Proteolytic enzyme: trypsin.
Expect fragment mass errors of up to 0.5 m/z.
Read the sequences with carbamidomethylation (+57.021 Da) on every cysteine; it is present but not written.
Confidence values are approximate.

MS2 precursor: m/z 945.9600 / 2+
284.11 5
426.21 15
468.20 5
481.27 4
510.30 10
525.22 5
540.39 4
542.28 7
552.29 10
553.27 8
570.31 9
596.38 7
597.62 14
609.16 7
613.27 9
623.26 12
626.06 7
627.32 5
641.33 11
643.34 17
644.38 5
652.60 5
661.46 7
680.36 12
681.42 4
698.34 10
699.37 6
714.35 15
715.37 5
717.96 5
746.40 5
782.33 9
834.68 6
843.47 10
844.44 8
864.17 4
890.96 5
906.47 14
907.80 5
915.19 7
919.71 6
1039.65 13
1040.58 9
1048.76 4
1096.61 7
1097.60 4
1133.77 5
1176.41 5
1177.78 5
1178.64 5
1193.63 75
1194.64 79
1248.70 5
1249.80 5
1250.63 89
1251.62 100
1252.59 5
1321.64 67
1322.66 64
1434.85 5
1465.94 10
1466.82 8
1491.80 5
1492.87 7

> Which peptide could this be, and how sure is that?
GEAAAGIAGPGPVEAGCPGPR (confidence 0.99)

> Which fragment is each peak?
426.21 y4, 542.28 a7, 552.29 b7-H2O, 570.31 b7, 597.62 y12²⁺, 613.27 a8, 623.26 b8-H2O, 626.06 y13²⁺, 641.33 b8, 643.34 y6, 644.38 y6 13C, 661.46 y14²⁺, 680.36 b9-H2O, 681.42 b9-H2O 13C, 698.34 b9, 699.37 b9 13C, 714.35 y7, 715.37 y7 13C, 717.96 y15²⁺, 746.40 y16²⁺, 782.33 y17²⁺, 843.47 y8, 1039.65 y10, 1040.58 y10 13C, 1096.61 y11, 1097.60 y11 13C, 1193.63 y12, 1248.70 b15, 1250.63 y13, 1321.64 y14, 1322.66 y14 13C, 1434.85 y15, 1491.80 y16

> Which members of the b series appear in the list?
b7, b8, b9 and b15.

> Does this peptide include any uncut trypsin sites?
None were missed.

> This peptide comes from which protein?
XK-related protein 7 (Xkr7, Q5GH64, Mus musculus), residues 31 to 51.

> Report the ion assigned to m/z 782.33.
The ion y17²⁺ gives the peak at m/z 782.33; it corresponds to the last 17 residues (AGIAGPGPVEAGCPGPR), charge 2+.